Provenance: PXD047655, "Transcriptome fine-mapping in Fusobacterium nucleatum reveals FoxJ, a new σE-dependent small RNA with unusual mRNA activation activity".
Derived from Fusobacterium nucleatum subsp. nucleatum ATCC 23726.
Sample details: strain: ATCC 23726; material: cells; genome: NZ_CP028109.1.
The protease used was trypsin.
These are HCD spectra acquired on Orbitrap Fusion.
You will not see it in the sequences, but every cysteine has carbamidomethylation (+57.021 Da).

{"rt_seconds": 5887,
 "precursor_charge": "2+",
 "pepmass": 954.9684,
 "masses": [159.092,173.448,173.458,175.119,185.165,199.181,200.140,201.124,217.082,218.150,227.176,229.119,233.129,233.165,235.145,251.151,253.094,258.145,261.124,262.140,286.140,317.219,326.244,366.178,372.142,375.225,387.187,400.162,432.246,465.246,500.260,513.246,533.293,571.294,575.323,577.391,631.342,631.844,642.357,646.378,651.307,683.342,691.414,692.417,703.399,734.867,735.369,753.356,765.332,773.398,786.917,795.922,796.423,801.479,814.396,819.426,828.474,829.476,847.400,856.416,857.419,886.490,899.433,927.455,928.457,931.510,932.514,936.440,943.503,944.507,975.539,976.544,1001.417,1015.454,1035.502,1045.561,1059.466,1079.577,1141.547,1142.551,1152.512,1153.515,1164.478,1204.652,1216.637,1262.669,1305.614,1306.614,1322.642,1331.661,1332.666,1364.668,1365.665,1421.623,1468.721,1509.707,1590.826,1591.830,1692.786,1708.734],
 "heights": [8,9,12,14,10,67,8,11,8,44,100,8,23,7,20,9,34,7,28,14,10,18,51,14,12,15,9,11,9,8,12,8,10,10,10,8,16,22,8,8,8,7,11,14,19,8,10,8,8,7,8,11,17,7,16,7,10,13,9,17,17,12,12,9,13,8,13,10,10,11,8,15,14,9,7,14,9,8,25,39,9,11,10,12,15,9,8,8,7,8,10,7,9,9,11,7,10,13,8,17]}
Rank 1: EN(deam)DRIENEYVSALLDK
Confidence: 0.10
Other candidates: ENDRIEN(deam)EYVSALLDK (0.10)
Measured neutral mass: 1907.922 Da
Matched peaks (best match):
a2	217.082
y2	262.140
y3	375.225
y6	646.378
b8	1001.417
b9	1164.478
b12	1421.623